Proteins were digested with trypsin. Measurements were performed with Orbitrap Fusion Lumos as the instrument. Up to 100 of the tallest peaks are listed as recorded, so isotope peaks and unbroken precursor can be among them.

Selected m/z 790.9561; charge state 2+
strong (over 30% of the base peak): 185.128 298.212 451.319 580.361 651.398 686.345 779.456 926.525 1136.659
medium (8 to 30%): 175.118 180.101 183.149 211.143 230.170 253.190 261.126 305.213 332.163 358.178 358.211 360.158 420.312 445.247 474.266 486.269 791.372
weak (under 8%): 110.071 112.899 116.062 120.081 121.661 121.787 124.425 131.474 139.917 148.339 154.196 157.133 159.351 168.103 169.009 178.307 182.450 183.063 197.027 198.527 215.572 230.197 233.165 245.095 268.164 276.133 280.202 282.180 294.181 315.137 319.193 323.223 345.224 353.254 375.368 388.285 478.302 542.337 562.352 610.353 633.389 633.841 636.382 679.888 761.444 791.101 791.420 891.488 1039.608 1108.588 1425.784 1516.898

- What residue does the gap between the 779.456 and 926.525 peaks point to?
  Delta = 147.069; match: phenylalanine (F) (residue mass 147.068).

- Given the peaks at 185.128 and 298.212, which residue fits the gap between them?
  Spacing 113.084 -> leucine or isoleucine (L/I), residue mass 113.084.

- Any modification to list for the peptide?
  Yes. What should be reported: oxidation on M4 and a TMTpro tag on K11.

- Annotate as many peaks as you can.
  451.319 y1, 580.361 y2, 651.398 y3, 779.456 y4, 926.525 y5, 1039.608 y6, 1136.659 y7, 185.128 b2, 298.212 b3, 445.247 b4, 562.352 y2-18, 633.389 y3-18, 761.444 y4-18, 633.841 y8-17(2+), 280.202 b3-18, 478.302 b5-64, 157.133 a2, 183.149 PL-28 internal, 211.143 PL internal, 245.095 M[+15.9949]P internal, 261.126 LM[+15.9949] internal, 276.133 FQ internal, 332.163 ALM[+15.9949] internal, 358.178 LM[+15.9949]P internal, 358.211 PLF internal, 486.269 PLFQ internal, 686.345 PLFQAE internal, 120.081 imm. F, 305.213 intact tag

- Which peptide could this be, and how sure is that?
  IALM[+15.9949]PLFQAEK[+304.2071], 99%

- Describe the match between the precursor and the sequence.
  The calculated m/z is 790.9557, so the error is +0.5 ppm.